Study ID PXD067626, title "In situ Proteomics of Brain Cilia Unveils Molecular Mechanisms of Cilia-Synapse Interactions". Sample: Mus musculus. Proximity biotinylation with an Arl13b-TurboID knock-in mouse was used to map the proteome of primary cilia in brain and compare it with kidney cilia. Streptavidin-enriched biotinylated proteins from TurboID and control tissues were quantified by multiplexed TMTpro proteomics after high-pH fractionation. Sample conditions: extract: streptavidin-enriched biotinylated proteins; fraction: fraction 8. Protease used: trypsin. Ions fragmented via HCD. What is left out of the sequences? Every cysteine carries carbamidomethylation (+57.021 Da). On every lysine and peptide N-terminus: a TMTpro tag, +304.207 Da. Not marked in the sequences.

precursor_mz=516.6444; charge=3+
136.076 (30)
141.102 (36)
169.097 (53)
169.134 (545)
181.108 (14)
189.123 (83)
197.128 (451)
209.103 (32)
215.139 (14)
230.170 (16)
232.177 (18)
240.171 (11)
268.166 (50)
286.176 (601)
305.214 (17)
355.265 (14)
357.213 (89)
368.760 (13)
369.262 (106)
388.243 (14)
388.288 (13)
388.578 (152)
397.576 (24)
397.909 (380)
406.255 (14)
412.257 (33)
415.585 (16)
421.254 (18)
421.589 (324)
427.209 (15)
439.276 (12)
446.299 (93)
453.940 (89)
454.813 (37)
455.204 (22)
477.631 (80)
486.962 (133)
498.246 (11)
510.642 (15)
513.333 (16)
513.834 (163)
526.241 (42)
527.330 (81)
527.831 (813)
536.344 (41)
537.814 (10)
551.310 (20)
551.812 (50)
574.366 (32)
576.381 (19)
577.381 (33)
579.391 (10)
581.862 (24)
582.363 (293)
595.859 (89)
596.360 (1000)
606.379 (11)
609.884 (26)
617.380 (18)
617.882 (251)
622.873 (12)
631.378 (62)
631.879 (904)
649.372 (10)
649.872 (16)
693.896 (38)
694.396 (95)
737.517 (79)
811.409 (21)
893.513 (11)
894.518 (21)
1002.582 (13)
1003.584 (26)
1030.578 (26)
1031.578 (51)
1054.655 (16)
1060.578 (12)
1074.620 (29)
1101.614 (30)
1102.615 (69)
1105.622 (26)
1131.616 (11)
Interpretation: KPGYHAPVA - 99%
Modifications: only the fixed ones
Formula: C60[13C]14H116N14[15N]4O17
Monoisotopic mass: 1546.9117 Da
Explained intensity: 62%
Backbone bonds with an ion: 6 of 8
Observed mass: 1546.911 Da
Order not fixed by the main ion series: P2-G3, V8-A9
Fragment matches: 136.076 [imm. Y]; 141.102 [int. AP-CO]; 169.097 [int. AP]; 169.134 [int. PV-CO]; 181.108 [int. HA-CO]; 189.123 [y2]; 197.128 [int. PV]; 209.103 [int. HA]; 268.166 [y3-H2O]; 286.176 [y3]; 305.214 [whole tag]; 357.213 [y4]; 369.262 [b1^2+]; 446.299 [b3^2+]; 455.204 [int. PGYH]; 510.642 [prec-H2O^3+]; 526.241 [int. PGYHA]; 527.831 [b4^2+]; 596.360 [b5^2+]; 622.873 [b6-H2O^2+]; 631.879 [b6^2+]; 737.517 [b1]; 811.409 [y8]; 1054.655 [b4]